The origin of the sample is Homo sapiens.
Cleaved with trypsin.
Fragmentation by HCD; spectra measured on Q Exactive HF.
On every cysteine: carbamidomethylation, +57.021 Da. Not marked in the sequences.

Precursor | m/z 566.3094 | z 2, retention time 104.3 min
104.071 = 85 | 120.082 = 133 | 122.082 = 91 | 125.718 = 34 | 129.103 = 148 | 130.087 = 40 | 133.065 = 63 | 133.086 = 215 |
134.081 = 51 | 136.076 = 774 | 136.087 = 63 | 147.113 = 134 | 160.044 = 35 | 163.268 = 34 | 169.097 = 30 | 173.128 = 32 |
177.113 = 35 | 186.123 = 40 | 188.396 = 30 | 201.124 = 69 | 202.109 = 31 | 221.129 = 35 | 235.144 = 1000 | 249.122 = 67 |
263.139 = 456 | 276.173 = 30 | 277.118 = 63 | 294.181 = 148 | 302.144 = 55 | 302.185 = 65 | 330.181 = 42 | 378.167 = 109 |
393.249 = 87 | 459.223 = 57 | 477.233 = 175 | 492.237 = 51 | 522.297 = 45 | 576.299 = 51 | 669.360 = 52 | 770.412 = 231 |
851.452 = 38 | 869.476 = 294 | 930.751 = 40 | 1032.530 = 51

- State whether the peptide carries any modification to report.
  No modifications to list.

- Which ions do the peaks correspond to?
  [(147.113, "y1 +K"), (294.181, "y2 +F"), (393.249, "y3 +V"), (522.297, "y4 +E"), (669.360, "y5 +F"), (770.412, "y6 +T"), (869.476, "y7 +V"), (263.139, "b2 +VY"), (129.103, "y1-H2O"), (130.087, "y1-NH3"), (276.173, "y2-H2O"), (235.144, "a2"), (173.128, "VT-CO internal"), (201.124, "VT internal"), (221.129, "TF-CO internal"), (249.122, "TF internal"), (277.118, "FE internal"), (378.167, "TFE internal"), (477.233, "VTFE internal"), (120.082, "immonium F"), (136.076, "immonium Y")]

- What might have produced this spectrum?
  VYVTFEVFK - 0.99

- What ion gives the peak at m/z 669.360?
  The peak at m/z 669.360 is the ion y5, which here means the last 5 residues (FEVFK), charge 1+.

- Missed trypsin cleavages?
  No missed sites.